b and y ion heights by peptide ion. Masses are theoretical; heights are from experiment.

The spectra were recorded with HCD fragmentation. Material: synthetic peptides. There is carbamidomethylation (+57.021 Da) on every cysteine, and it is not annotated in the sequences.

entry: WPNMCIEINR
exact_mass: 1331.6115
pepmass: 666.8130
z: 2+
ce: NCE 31
peak_list:
- [175.119, 120, "y1+"]
- [284.139, 180, "b2+"]
- [289.162, 160, "y2+"]
- [398.182, 120, "b3+"]
- [402.246, 270, "y3+"]
- [402.705, 10, "y6++"]
- [525.247, 30, "y8++"]
- [529.223, 60, "b4+"]
- [531.289, 540, "y4+"]
- [573.773, 1000, "y9++"]
- [644.373, 470, "y5+"]
- [804.403, 770, "y6+"]
- [931.380, 30, "b7+"]
- [935.444, 680, "y7+"]
- [1049.487, 720, "y8+"]
- [1146.539, 700, "y9+"]

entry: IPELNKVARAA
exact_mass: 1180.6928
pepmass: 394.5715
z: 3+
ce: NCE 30
peak_list:
- [211.144, 90, "b2+"]
- [244.153, 20, "y5++"]
- [308.200, 40, "y6++"]
- [317.193, 50, "y3+"]
- [340.187, 110, "b3+"]
- [365.222, 50, "y7++"]
- [388.230, 460, "y4+"]
- [421.764, 150, "y8++"]
- [486.285, 240, "y9++"]
- [487.299, 390, "y5+"]
- [534.812, 1000, "y10++"]
- [615.394, 150, "y6+"]
- [729.437, 230, "y7+"]
- [842.521, 260, "y8+"]
- [971.563, 80, "y9+"]

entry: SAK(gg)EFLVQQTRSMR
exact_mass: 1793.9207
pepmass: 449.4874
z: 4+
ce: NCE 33
peak_list:
- [159.076, 60, "b2+"]
- [175.119, 110, "y1+"]
- [306.159, 20, "y2+"]
- [325.674, 30, "y5++"]
- [389.703, 80, "y6++"]
- [393.191, 30, "y3+"]
- [401.214, 60, "b3+"]
- [453.732, 570, "y7++"]
- [503.267, 1000, "y8++"]
- [530.257, 50, "b4+"]
- [546.291, 10, "y12+++"]
- [559.809, 480, "y9++"]
- [633.343, 250, "y10++"]
- [677.325, 90, "b5+"]
- [697.864, 130, "y11++"]
- [790.409, 50, "b6+"]

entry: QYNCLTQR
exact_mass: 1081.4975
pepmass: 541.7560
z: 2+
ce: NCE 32
peak_list:
- [175.119, 320, "y1+"]
- [292.129, 100, "b2+"]
- [303.178, 300, "y2+"]
- [339.174, 60, "y5++"]
- [396.195, 60, "y6++"]
- [404.225, 1000, "y3+"]
- [406.172, 280, "b3+"]
- [477.727, 10, "y7++"]
- [517.309, 580, "y4+"]
- [677.340, 530, "y5+"]
- [791.383, 1000, "y6+"]
- [908.393, 10, "b7+"]
- [954.446, 150, "y7+"]

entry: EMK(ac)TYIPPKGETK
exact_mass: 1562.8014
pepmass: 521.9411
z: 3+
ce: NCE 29
peak_list:
- [147.113, 110, "y1+"]
- [330.190, 110, "y6++"]
- [378.716, 1000, "y7++"]
- [431.196, 80, "b3+"]
- [532.244, 60, "b4+"]
- [562.320, 50, "y5+"]
- [652.366, 50, "y11++"]
- [659.372, 510, "y6+"]
- [695.307, 110, "b5+"]
- [709.355, 90, "b12++"]
- [756.425, 710, "y7+"]
- [808.391, 80, "b6+"]

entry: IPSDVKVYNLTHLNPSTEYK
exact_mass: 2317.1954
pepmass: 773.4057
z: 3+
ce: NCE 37
peak_list:
- [147.113, 560, "y1+"]
- [211.144, 180, "b2+"]
- [298.176, 30, "b3+"]
- [310.176, 790, "y2+"]
- [413.203, 170, "b4+"]
- [439.219, 120, "y3+"]
- [512.271, 110, "b5+"]
- [540.266, 160, "y4+"]
- [544.772, 130, "y9++"]
- [595.296, 40, "y10++"]
- [627.298, 70, "y5+"]
- [640.366, 40, "b6+"]
- [684.370, 110, "b12++"]
- [724.351, 1000, "y6+"]
- [740.912, 60, "b13++"]
- [797.933, 60, "b14++"]
- [838.394, 520, "y7+"]
- [839.925, 80, "y14++"]
- [902.498, 60, "b8+"]
- [903.973, 80, "y15++"]
- [951.478, 390, "y8+"]
- [953.507, 110, "y16++"]
- [1016.541, 90, "b9+"]
- [1054.537, 60, "y18++"]
- [1088.537, 290, "y9+"]
- [1189.585, 150, "y10+"]
- [1302.669, 70, "y11+"]
- [1367.732, 40, "b12+"]
- [1416.712, 60, "y12+"]
- [1579.775, 120, "y13+"]

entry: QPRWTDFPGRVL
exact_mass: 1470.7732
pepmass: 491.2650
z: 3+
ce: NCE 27
peak_list:
- [132.102, 60, "y1+"]
- [231.170, 10, "y2+"]
- [271.176, 470, "y5++"]
- [344.711, 50, "y6++"]
- [387.271, 10, "y3+"]
- [392.690, 20, "b6++"]
- [444.293, 170, "y4+"]
- [466.225, 10, "b7++"]
- [541.346, 1000, "y5+"]
- [672.365, 70, "y11++"]
- [688.414, 140, "y6+"]
- [784.374, 170, "b6+"]
- [803.441, 40, "y7+"]
- [931.442, 50, "b7+"]

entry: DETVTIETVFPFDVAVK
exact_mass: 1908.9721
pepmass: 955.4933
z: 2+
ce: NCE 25
peak_list:
- [147.113, 40, "y1+"]
- [245.077, 80, "b2+"]
- [246.181, 40, "y2+"]
- [317.218, 100, "y3+"]
- [346.124, 240, "b3+"]
- [416.287, 60, "y4+"]
- [445.193, 130, "b4+"]
- [531.314, 30, "y5+"]
- [546.241, 200, "b5+"]
- [659.325, 90, "b6+"]
- [775.435, 490, "y7+"]
- [788.367, 70, "b7+"]
- [833.459, 10, "y15++"]
- [889.415, 60, "b8+"]
- [922.503, 1000, "y8+"]
- [988.483, 30, "b9+"]
- [1021.572, 240, "y9+"]
- [1122.619, 360, "y10+"]
- [1135.552, 20, "b10+"]
- [1251.662, 650, "y11+"]
- [1364.746, 190, "y12+"]
- [1465.794, 320, "y13+"]
- [1564.862, 20, "y14+"]

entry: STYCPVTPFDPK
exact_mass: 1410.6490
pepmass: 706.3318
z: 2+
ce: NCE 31
peak_list:
- [147.113, 70, "y1+"]
- [189.087, 120, "b2+"]
- [244.166, 580, "y2+"]
- [352.150, 90, "b3+"]
- [359.193, 40, "y3+"]
- [450.745, 60, "y8++"]
- [506.261, 10, "y4+"]
- [512.181, 50, "b4+"]
- [530.760, 70, "y9++"]
- [603.314, 470, "y5+"]
- [704.361, 210, "y6+"]
- [803.430, 60, "y7+"]
- [900.483, 1000, "y8+"]
- [1060.513, 150, "y9+"]
- [1223.577, 60, "y10+"]